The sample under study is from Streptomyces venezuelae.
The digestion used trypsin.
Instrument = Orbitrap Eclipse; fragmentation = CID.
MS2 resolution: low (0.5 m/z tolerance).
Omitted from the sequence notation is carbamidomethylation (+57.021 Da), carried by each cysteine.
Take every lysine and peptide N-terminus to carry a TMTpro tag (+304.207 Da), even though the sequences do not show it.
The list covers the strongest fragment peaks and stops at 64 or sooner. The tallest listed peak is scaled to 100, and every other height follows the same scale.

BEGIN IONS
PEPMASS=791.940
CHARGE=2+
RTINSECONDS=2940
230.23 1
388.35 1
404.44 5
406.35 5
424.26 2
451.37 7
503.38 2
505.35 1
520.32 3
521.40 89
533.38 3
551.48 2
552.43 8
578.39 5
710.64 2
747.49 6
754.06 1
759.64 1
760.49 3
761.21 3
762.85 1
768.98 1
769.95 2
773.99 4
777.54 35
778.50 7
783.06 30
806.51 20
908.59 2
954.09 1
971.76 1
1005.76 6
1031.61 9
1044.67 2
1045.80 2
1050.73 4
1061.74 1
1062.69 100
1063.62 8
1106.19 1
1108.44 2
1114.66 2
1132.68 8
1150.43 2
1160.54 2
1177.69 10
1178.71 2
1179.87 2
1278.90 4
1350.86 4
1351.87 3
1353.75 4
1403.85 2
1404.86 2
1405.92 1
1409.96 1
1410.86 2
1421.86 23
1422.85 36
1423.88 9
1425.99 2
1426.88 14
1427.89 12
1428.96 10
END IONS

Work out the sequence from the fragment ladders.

In neutral form, the 2+ precursor at m/z 791.940 has a mass of 1581.865 Da.

Start at 19.018 (water plus a proton) and follow the y series from the C-terminus:
y1 451.37: +432.35 = K(+304.21)
y2 552.43: +101.06 = T
y4 777.54: +225.11 = a gap that may be P + Q (this step gives no order)
y5 908.59: +131.05 = M
y6 1005.76: +97.17 = P
y7 1062.69: +56.93 = G
y8 1177.69: +115.00 = D
Between the last y ion and the whole peptide (MH+): 405.18 = T with the terminal +304.21

b ladder from the N-terminus, baseline proton = 1.007:
b1 406.35: +405.34 = T with the terminal +304.21
b2 521.40: +115.05 = D
b3 578.39: +56.99 = G
b5 806.51: +228.12 = a gap that may be D + L/I, or E + V, or M + P, or N + N (this step gives no order)
b7 1031.61: +225.10 = a gap that may be P + Q (this step gives no order)
b8 1132.68: +101.07 = T
Step from the final b ion to the whole peptide (MH+ - H2O): 432.18 = K(+304.21)

The steps fix TDGPM{225.10}TK, where a mass stands for residues that they leave open.

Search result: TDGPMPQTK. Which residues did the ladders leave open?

225.10 Da is PQ, whose residues add up to 225.111.
Whole peptide: calculated 1581.868 Da, measured 1581.865.

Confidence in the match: 0.99
Peak identities:
1062.69,y7
521.40,b2
777.54,y4
783.06,p-H2O++
806.51,b5
1177.69,y8
1031.61,b7
1063.62,y7 isotope
1132.68,b8
552.43,y2
451.37,y1
1005.76,y6
406.35,b1
578.39,b3
760.49,y4-NH3
1044.67,y7-H2O
1114.66,b8-H2O
908.59,y5
1178.71,y8 isotope
503.38,b2-H2O